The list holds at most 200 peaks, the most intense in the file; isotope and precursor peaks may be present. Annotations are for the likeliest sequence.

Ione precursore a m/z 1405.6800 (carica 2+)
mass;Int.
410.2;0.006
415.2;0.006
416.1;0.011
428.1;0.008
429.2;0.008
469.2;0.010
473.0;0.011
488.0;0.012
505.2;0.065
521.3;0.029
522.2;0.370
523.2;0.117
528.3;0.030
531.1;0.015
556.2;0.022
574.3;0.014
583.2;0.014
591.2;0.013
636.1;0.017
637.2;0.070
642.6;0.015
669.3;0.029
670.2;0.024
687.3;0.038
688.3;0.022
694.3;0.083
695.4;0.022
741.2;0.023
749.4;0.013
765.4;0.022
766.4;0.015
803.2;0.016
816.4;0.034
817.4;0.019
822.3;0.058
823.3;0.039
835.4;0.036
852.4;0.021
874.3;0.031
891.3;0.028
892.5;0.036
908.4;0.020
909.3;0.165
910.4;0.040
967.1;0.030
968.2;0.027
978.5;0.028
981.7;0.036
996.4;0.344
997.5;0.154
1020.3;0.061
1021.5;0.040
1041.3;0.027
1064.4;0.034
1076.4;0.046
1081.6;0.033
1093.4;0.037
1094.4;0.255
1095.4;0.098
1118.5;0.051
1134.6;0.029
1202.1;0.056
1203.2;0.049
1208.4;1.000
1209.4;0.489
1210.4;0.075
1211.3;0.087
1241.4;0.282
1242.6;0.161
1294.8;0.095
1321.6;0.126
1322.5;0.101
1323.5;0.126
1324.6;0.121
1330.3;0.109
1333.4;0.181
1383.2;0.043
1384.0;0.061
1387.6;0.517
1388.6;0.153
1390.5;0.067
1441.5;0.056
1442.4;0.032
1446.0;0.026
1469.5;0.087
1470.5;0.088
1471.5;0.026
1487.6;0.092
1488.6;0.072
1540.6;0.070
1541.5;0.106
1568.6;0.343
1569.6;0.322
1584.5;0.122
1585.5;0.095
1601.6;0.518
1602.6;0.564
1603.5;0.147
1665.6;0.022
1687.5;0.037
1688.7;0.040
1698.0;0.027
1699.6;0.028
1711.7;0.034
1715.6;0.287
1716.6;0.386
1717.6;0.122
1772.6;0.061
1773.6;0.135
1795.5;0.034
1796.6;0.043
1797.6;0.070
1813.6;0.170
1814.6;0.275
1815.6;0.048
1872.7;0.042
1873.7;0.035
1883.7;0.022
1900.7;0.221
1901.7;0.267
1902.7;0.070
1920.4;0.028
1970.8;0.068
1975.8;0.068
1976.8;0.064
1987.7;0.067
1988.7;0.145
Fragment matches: 1208.4 = b11+, 1602.6 = y15+, 1209.4 = b11+ isotope, 996.4 = b9+, 1568.6 = b14+, 1569.6 = b14+ isotope, 1715.6 = b15+, 1814.6 = y17+, 1901.7 = b17+ isotope, 1900.7 = b17+, 1333.4 = y24++, 997.5 = b9+ isotope, 1603.5 = y15+ isotope, 1323.5 = y13-H2O+, 1584.5 = y15-H2O+, 1324.6 = y13-H2O+ isotope, 1585.5 = y15-H2O+ isotope, 1470.5 = y14-H2O+, 1469.5 = b13+, 1797.6 = y17-NH3+, 1540.6 = a14+, 1970.8 = b18-NH3+, 1987.7 = b18+, 1020.3 = y10-H2O+, 1772.6 = b16+, 1815.6 = y17+ isotope, 1076.4 = b10-NH3+, 1796.6 = y17-H2O+, 1021.5 = y10-H2O+ isotope, 687.3 = b7+, 1093.4 = b10+, 816.4 = b8-H2O+, 669.3 = b7-H2O+, 978.5 = b9-H2O+, 1699.6 = y16-H2O+, 1883.7 = b17-NH3+, 556.2 = b6-H2O+, 688.3 = b7+ isotope
Best candidate: SGPFGQIFR[Label:13C(6)]PDNFVFGQSGAGNNWAK[Label:13C(6)]
Confidence: probable
Modified residues: a heavy SILAC label on R9 and a heavy SILAC label on K26; Theoretical neutral mass: 2809.3764 Da; Precursor error: -11.0 ppm; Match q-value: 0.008

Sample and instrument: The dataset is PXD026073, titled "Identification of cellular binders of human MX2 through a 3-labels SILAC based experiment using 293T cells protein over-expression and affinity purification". The specimen is from Homo sapiens. Protein cleavage by trypsin. The peptides were measured on LTQ Orbitrap Velos. Fragment tolerance: 0.5 m/z.